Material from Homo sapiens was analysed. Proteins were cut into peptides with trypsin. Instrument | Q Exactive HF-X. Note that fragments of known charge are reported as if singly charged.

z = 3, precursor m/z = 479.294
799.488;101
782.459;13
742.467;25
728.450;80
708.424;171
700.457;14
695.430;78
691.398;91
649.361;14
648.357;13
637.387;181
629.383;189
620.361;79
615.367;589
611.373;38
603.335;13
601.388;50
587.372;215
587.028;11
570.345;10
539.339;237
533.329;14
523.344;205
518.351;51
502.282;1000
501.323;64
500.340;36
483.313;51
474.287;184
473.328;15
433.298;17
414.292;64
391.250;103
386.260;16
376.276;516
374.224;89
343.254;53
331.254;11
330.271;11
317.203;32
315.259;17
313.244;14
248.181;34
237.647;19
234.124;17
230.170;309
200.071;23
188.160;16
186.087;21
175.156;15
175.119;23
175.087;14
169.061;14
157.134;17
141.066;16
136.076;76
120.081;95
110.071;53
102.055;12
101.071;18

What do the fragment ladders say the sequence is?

Neutral mass 1434.860 Da (precursor m/z 479.294, 3+).

Take water plus a proton (19.018) as the start and read the y series from the C-terminus:
y1 376.276: +357.258 = K(+229.16)
y2 523.344: +147.068 = F
y3 637.387: +114.043 = N
y4 708.424: +71.037 = A
Step from the final y ion to the whole peptide (MH+): 727.44 = a gap (residues unknown)

b series, N-terminal residue first, counted from a proton (1.007):
b1 317.203: +316.196 = S with the terminal +229.16
b2 374.224: +57.021 = G
b3 502.282: +128.058 = Q
b4 615.367: +113.085 = L/I
b5 728.450: +113.083 = L/I
b6 799.488: +71.038 = A
From the final b ion to the full peptide (MH+, water subtracted): 618.37 = a gap (residues unknown)

Sequence matched: [TMT6plex]-SGQILANFK[TMT6plex] (theoretical mass 1434.860 Da). The ladders do not distinguish L from I.

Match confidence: 99%
Peak identities: 101.07 (immonium Q), 120.08 (immonium F), 186.09 (int(GQ)), 230.17 (cleaved tag), 317.20 (b1), 374.22 (b2), 376.28 (y1), 474.29 (a3), 502.28 (b3), 523.34 (y2), 587.37 (a4), 615.37 (b4), 620.36 (y3-NH3), 637.39 (y3), 691.40 (y4-NH3), 700.46 (a5), 708.42 (y4), 728.45 (b5), 782.46 (b6-NH3), 799.49 (b6)